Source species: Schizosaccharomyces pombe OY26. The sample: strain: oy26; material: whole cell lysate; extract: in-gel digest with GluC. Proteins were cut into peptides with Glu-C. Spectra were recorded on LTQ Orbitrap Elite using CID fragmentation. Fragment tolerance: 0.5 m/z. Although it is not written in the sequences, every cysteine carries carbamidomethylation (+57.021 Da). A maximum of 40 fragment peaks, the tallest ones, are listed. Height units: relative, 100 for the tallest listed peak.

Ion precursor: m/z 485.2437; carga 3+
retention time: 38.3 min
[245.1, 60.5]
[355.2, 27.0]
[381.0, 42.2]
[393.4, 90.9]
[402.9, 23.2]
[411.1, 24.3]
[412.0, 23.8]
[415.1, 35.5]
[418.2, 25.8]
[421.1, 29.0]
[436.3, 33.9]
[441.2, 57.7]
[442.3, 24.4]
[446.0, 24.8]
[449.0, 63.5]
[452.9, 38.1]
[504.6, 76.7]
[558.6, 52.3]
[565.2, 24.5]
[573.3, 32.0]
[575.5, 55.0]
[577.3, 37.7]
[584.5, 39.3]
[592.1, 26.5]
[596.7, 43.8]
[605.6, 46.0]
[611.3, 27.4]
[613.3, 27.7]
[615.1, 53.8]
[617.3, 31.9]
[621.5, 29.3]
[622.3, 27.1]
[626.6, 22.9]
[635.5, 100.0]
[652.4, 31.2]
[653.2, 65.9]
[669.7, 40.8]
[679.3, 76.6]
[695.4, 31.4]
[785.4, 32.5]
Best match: PSSTKPAPDAKEPE (probable, 90%)
Error: -0.3 ppm
Explained intensity: 32%
From protein: Probable dihydrolipoyllysine-residue succinyltransferase component of 2-oxoglutarate dehydrogenase complex, mitochondrial (kgd2, O94681)
Position in protein: 173-186
Organism: Schizosaccharomyces pombe
Cleavage: one end was not made by the enzyme
Assigned peaks:
- 245.1: y2
- 393.4: y7 2+
- 441.2: b9 2+
- 573.3: y5
- 592.1: y11 2+
- 605.6: b12 2+
- 635.5: y12 2+
- 679.3: y13 2+
- 785.4: y7